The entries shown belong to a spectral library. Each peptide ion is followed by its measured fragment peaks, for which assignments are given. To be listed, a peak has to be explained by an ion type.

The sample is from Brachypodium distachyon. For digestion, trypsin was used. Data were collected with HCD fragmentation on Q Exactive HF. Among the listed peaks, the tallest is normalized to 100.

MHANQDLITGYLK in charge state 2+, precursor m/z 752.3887
> 1244.567   4 (b11)
> 1235.664   35 (y11)
> 1164.616   15 (y10)
> 1050.580   4 (y9)
> 923.440   8 (b8)
> 922.521   5 (y8)
> 810.356   7 (b7)
> 807.495   8 (y7)
> 697.272   5 (b6)
> 694.409   6 (y6)
> 686.865   12 (y12++)
> 581.330   20 (y5)
> 480.281   12 (y4)
> 454.191   5 (b4)
> 340.144   30 (b3)
> 322.136   11 (b3-H2O)
> 269.106   100 (b2)
> 260.197   19 (y2)
> 242.186   4 (y2-H2O)
> 241.111   15 (a2)
> 229.119   8 (int. DL)
> 215.139   4 (int. IT)
> 209.103   8 (int. HA)
> 201.124   6 (int. DL-CO)
> 147.113   32 (y1)
> 136.076   37 (imm Y)
> 130.086   16 (y1-NH3)
> 129.102   46 (y1-H2O)
> 110.072   25 (imm H)
Confidence in the match: near certain

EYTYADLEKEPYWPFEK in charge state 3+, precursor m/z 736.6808
> 1223.612   9 (y9)
> 1095.524   13 (y8)
> 1077.499   6 (y8-H2O)
> 966.471   43 (y7)
> 958.465   6 (y15++)
> 907.925   7 (y14++)
> 869.416   6 (y6)
> 826.403   12 (y13++)
> 791.389   7 (y12++ isotope)
> 790.882   6 (y12++)
> 706.355   22 (y5)
> 539.214   8 (b4-H2O)
> 520.277   83 (y4)
> 483.740   8 (y7++)
> 451.182   6 (int. TYAD)
> 429.196   7 (int. ADLE)
> 423.225   9 (y3)
> 376.149   26 (b3-H2O)
> 374.172   13 (int. PFE)
> 350.135   10 (int. YAD)
> 300.156   8 (int. ADL)
> 293.113   12 (b2)
> 276.156   13 (y2)
> 275.103   13 (b2-H2O)
> 265.118   75 (a2)
> 261.123   7 (int. PY)
> 258.144   16 (y2-H2O)
> 245.128   8 (int. PF)
> 243.134   11 (int. LE)
> 233.128   7 (int. PY-CO)
> 217.133   7 (int. PF-CO)
> 159.092   21 (imm W)
> 147.113   15 (y1)
> 136.076   100 (imm Y)
> 130.087   8 (y1-NH3)
> 129.102   50 (y1-H2O)
> 120.081   11 (imm F)
Confidence in the match: near certain

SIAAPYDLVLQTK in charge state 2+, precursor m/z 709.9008
> 1218.670   12 (y11)
> 1147.636   8 (y10)
> 1076.600   44 (y9)
> 979.547   8 (y8)
> 816.484   14 (y7)
> 701.453   4 (y6)
> 588.374   5 (y5)
> 538.803   11 (y9++)
> 489.302   20 (y4)
> 489.231   11 (int. PYDL)
> 376.215   8 (y3)
> 376.150   14 (int. PYD)
> 359.191   4 (y3-NH3)
> 358.207   4 (y3-H2O)
> 343.198   9 (b4)
> 325.186   4 (b4-H2O)
> 315.202   4 (a4)
> 272.160   97 (b3)
> 261.122   5 (int. PY)
> 254.149   6 (b3-H2O)
> 248.161   8 (y2)
> 242.149   2 (int. LQ)
> 233.129   13 (int. PY-CO)
> 230.113   2 (int. QT)
> 212.102   4 (int. QT-H2O)
> 201.123   74 (b2)
> 185.128   3 (int. IA)
> 173.128   100 (a2)
> 169.097   2 (int. AP)
> 157.133   2 (int. IA-CO)
> 147.113   7 (y1)
> 143.081   5 (int. AA)
> 141.102   2 (int. AP-CO)
> 136.075   4 (imm Y)
> 130.086   3 (y1-NH3)
> 129.102   8 (y1-H2O)
> 115.087   8 (int. AA-CO)
Confidence in the match: near certain